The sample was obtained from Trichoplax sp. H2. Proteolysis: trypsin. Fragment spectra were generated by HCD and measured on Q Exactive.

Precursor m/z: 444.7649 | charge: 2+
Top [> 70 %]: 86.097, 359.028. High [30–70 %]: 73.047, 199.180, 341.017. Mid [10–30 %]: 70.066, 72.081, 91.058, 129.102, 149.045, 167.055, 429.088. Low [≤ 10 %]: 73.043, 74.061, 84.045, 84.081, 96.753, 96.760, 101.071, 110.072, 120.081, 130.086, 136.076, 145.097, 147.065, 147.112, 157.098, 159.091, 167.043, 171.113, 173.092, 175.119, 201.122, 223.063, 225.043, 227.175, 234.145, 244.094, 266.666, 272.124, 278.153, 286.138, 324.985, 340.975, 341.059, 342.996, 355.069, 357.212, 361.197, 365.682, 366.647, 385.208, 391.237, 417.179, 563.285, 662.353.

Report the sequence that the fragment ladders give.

The precursor has m/z 444.7649 and charge 2+, which gives a neutral mass of 887.515 Da.

We read the y series from the C-terminus, starting from water plus a proton (19.018):
y1 147.112: +128.094 = K
y2 278.153: +131.041 = M
y3 391.237: +113.084 = L/I
y5 563.285: +172.048 = a mass that would fit D + G
y6 662.353: +99.068 = V
Taking the last y ion from MH+ leaves 226.17 = a gap consistent with L/I + L/I

These singly charged ions give only part of the sequence: (226.17 Da)V(172.048 Da)LMK. L = Leu or Ile.

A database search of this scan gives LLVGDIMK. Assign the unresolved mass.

The gap of 226.17 is LL, calculated 226.168.
The gap of 172.048 is GD, calculated 172.048.
The whole peptide comes to 887.515 Da, against 887.515 measured.

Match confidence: very high
Explained peaks: y1 +K at 147.112 | y2 +M at 278.153 | y3 +I at 391.237 | y5 +GD at 563.285 | y6 +V at 662.353 | b2 +LL at 227.175 | y1-H2O at 129.102 | y1-NH3 at 130.086 | a2 at 199.180 | internal VGD at 272.124 | internal GDI at 286.138 | internal LVGD at 385.208 | internal GDIM at 417.179 | immonium V at 72.081 | immonium K-NH3 at 84.081 | immonium L/I at 86.097